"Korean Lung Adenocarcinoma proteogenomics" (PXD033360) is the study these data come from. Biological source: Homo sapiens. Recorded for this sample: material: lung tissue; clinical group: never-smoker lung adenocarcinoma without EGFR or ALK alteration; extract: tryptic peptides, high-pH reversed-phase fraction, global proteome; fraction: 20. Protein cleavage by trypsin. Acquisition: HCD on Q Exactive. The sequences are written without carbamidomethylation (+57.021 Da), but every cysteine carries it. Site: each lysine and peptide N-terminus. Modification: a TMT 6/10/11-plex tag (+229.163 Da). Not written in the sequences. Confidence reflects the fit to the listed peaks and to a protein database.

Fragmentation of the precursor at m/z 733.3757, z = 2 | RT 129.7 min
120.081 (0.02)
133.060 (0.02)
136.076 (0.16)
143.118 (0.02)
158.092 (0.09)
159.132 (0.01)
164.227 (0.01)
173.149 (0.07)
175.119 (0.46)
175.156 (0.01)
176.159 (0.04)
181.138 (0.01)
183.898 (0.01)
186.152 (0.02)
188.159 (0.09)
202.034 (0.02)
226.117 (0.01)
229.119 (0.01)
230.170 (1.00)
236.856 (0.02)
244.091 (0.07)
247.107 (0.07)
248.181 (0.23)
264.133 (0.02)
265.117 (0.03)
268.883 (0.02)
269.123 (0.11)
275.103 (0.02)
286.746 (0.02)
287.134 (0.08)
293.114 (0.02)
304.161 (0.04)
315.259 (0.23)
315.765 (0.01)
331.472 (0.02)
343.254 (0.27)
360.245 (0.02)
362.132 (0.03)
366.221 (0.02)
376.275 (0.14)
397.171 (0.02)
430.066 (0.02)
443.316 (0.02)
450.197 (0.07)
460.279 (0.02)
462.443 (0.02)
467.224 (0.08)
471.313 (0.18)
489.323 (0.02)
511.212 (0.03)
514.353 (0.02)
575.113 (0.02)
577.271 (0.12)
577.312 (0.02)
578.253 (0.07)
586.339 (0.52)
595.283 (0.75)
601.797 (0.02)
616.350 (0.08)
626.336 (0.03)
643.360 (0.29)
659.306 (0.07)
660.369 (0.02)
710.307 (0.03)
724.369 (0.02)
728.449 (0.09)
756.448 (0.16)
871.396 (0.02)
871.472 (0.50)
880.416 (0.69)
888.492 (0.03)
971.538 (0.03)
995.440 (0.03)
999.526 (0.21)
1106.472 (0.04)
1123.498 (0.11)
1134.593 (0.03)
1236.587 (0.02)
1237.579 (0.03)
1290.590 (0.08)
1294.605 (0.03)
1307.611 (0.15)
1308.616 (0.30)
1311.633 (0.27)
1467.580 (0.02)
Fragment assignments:
136.076,Imm-Y
158.092,y1-NH3
175.119,y1
229.119,LD internal
230.170,intact tag
244.091,QD internal
265.117,YE-CO internal
275.103,YE-H2O internal
287.134,y2-NH3
293.114,YE internal
304.161,y2
315.259,a1
343.254,b1
443.316,a2
450.197,y3-NH3
467.224,y3
471.313,b2
577.271,y4-H2O
578.253,y4-NH3
586.339,b3
595.283,y4
626.336,b4-NH3
643.360,b4
710.307,y5
724.369,prec-H2O++
728.449,a5
756.448,b5
871.472,b6
880.416,y7
971.538,a7
995.440,y8
999.526,b7
1106.472,y9-NH3
1123.498,y9
Call: LQDGLDQYER
Match probability: 0.99
PTMs: only the fixed ones
Elemental formula: C60[13C]4H101N16[15N]O22
Mass error: -2.9 ppm
Share of listed intensity explained: 73%
Bonds covered: 9 of 9
From protein: Armadillo-like helical domain-containing protein 3 (ARMH3, Q5T2E6)
Observed mass: 1464.737 Da
Order not shown by the fragments: none